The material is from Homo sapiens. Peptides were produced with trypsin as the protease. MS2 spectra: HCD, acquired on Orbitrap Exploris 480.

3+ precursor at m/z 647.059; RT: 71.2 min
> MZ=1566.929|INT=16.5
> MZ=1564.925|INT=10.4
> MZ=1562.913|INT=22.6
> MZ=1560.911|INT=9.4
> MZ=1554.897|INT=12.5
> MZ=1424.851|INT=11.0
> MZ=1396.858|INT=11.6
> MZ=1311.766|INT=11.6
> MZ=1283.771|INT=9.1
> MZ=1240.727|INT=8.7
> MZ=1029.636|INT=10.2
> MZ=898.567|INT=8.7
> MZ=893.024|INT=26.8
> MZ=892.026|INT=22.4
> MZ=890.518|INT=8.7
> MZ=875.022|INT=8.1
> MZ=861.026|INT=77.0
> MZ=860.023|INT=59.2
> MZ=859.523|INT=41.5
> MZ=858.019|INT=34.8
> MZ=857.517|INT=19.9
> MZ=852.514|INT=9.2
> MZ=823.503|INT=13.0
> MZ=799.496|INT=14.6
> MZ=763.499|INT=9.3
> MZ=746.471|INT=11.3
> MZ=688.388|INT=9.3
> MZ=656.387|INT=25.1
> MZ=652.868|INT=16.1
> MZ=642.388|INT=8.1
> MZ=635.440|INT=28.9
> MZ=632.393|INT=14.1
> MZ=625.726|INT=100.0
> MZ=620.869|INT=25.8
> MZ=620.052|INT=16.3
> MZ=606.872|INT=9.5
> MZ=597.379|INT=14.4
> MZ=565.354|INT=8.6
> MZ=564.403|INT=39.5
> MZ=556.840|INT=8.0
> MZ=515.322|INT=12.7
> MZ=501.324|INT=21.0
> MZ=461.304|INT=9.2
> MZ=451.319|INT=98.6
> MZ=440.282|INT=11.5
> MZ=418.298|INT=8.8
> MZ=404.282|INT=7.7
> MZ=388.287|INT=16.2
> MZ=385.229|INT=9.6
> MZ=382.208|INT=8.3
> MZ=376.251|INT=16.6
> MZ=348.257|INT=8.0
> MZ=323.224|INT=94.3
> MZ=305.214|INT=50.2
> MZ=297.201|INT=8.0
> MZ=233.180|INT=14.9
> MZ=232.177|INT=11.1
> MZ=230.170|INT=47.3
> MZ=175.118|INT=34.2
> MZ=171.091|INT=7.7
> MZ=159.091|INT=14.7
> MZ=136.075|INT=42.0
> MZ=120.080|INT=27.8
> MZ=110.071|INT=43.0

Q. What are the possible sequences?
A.
- (tmtpro)-LRLEVNM(ox)QALK(tmtpro) [99%]

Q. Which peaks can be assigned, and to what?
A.
451.319,y1
564.403,y2
635.440,y3
763.499,y4
418.298,b1
1029.636,b6
515.322,b6(2+)
652.868,b8(2+)
688.388,b9(2+)
746.471,y4-NH3
799.496,b4-NH3
898.567,b5-NH3
1240.727,b8-CH4SO
1311.766,b9-CH4SO
1424.851,b10-CH4SO
625.726,precursor-CH4SO(3+)
305.214,cleaved tag

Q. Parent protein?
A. Myosin-11 (MYH11, P35749), residues 1563 to 1573.

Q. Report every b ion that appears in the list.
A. b1, b6, b8 and b9.